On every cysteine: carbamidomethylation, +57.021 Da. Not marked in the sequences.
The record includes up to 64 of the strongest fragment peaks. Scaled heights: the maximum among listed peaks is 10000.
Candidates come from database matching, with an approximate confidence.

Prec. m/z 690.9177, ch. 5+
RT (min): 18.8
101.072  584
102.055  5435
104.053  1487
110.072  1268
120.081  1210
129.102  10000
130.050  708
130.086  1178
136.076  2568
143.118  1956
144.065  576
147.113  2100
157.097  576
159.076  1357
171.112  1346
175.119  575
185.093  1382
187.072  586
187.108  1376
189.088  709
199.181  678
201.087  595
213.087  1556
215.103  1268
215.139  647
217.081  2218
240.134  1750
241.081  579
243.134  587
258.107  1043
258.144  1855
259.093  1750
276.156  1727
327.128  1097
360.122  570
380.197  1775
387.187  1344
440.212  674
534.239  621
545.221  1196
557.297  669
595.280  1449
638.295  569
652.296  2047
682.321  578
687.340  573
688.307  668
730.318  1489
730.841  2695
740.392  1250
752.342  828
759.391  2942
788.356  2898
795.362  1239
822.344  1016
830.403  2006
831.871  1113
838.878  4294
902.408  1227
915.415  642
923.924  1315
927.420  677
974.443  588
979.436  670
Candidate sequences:
- (+42.01)-TMKDQALKDDDAETGLTDGEEKEEPKEEEK (strong, 90%)
Calculated monoisotopic mass: 3449.5515 Da | Error: +0.2 ppm | Explained intensity: 51% | Protein: Synaptotagmin-1 (SYT1, P21579) | Protein positions: 113-142
Fragment matches: immonium Q (101.072); immonium E (102.055); immonium M (104.053); y(1)-18 (129.102); y(1)-17 (130.086); b(1) (144.065); y(1) (147.113); y(2)-18 (258.144); y(2) (276.156); y(6)(2+) (380.197); y(3)-18 (387.187); y(4) (534.239); b(11)(2+) (652.296); y(12)(2+) (730.841); b(13)(2+) (752.342); y(6) (759.391); y(13)(2+) (788.356); b(7) (830.403); y(14)(2+) (838.878); y(16)-17(2+) (915.415); y(16)(2+) (923.924)

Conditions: Taxonomy: Homo sapiens. Peptides were produced with trypsin as the protease. Fragmentation | HCD.